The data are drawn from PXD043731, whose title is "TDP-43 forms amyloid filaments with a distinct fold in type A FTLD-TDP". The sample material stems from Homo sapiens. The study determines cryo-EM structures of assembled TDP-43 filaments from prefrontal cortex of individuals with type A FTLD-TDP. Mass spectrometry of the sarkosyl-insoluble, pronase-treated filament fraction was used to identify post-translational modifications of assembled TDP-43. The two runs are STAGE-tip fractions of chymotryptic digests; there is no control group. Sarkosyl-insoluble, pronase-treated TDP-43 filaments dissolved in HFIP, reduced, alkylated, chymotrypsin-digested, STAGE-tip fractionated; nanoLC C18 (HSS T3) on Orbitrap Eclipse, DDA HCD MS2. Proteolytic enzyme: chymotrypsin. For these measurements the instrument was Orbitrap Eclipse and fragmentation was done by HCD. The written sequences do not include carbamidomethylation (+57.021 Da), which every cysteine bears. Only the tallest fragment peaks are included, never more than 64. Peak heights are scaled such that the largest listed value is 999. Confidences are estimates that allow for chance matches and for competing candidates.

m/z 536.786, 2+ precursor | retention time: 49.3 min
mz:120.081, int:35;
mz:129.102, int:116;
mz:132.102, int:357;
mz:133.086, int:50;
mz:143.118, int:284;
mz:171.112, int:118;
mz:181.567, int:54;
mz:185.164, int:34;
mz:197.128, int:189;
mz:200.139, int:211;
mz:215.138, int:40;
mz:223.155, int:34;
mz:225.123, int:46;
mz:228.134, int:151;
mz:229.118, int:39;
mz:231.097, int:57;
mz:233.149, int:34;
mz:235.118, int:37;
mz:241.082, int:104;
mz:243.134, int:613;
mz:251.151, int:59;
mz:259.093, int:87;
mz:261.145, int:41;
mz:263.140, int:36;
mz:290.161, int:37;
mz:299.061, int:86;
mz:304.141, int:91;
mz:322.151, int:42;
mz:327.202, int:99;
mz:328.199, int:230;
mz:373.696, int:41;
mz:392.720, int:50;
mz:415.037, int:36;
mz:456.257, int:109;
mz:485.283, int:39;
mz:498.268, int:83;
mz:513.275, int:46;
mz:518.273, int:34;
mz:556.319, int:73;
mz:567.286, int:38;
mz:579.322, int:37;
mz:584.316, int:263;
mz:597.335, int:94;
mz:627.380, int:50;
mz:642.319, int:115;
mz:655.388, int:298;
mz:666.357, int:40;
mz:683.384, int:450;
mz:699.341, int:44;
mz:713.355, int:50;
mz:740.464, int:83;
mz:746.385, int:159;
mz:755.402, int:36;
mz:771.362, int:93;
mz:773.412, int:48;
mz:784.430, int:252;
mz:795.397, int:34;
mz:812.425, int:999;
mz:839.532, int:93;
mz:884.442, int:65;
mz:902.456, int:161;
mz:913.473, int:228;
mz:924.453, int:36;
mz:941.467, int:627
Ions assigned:
132.102  y1
143.118  a2
171.112  b2
200.139  internal QV-CO
228.134  internal QV
229.118  internal VE
231.097  internal EE-CO
241.082  internal EE-H2O
243.134  y2-H2O
259.093  internal EE
261.145  y2
456.257  b4
513.275  internal ERQV
556.319  a5
567.286  b5-NH3
584.316  b5
655.388  a6
666.357  b6-NH3
683.384  b6
755.402  y6-H2O
773.412  y6
784.430  a7
795.397  b7-NH3
812.425  b7
884.442  y7-H2O
902.456  y7
913.473  a8
941.467  b8
Best match: GLERQVEEL
Match confidence: very high, 99%
Other possibilities: none
Modified residues: none
Theoretical neutral mass: 1071.5560 Da
Share of listed intensity explained: 70%
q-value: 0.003
Species: Homo sapiens
Measured neutral mass: 1071.557 Da
Termini: one end was not made by the enzyme
Order taken from the database: G1-L2